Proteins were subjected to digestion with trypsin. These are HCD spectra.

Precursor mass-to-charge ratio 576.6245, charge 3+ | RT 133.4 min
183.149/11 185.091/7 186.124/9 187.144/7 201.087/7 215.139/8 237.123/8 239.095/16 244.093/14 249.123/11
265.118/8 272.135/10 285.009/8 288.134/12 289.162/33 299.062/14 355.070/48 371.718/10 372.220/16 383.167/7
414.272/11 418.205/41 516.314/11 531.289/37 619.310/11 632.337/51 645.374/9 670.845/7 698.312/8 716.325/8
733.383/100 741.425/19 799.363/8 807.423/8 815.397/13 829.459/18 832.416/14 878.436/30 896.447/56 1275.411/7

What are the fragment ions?
289.162 [y2+]; 418.205 [y3+]; 531.289 [y4+]; 632.337 [y5+]; 733.383 [y6+]; 896.447 [y7+]; 619.310 [b6+]; 832.416 [b8+]; 272.135 [y2-NH3+]; 878.436 [y7-H2O+]; 716.325 [b7-NH3+]; 815.397 [b8-NH3+]; 187.144 [int(TL-CO)]; 201.087 [int(AE)]; 215.139 [int(TL)]; 237.123 [int(YT-CO)]; 244.093 [int(EN)]; 249.123 [int(FT)]; 265.118 [int(YT)]

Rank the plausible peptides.
1) LGFTAENVYTTLENR, secure, 99%

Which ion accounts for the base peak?
m/z 733.383 is identified as y6+, representing the last 6 residues (TTLENR), charge 1+.

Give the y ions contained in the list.
y2, y3, y4, y5, y6 and y7.

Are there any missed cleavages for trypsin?
Missed sites: 0.

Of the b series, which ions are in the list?
b6 and b8.